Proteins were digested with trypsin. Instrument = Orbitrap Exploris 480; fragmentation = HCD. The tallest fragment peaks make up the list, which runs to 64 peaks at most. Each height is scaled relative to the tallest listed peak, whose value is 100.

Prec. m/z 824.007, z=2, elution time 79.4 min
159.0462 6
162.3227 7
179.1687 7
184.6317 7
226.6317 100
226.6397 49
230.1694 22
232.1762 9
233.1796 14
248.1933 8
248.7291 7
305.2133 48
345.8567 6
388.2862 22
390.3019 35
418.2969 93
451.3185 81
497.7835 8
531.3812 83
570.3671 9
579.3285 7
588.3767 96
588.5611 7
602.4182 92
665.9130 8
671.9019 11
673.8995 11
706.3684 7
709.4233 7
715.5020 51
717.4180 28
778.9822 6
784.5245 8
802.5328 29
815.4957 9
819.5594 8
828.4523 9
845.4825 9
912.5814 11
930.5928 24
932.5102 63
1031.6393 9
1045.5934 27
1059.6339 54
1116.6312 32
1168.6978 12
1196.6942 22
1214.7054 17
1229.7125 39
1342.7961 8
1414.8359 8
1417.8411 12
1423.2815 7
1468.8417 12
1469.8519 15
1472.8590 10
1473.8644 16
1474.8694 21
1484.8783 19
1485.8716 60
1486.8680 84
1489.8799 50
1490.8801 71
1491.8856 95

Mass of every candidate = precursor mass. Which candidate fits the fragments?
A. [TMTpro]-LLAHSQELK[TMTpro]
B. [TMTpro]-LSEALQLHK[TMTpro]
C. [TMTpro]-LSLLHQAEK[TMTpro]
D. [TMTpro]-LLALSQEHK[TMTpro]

Option D.

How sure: near certain
Ion assignments: 305.2133 tag ion, 390.3019 a1, 418.2969 b1, 451.3185 y1, 531.3812 b2, 570.3671 y2-H2O, 588.3767 y2, 602.4182 b3, 715.5020 b4, 717.4180 y3, 784.5245 b5-H2O, 802.5328 b5, 815.4957 p-NH3++, 828.4523 y4-NH3, 845.4825 y4, 912.5814 b6-H2O, 930.5928 b6, 932.5102 y5, 1031.6393 a7, 1045.5934 y6, 1059.6339 b7, 1116.6312 y7, 1168.6978 a8, 1196.6942 b8, 1229.7125 y8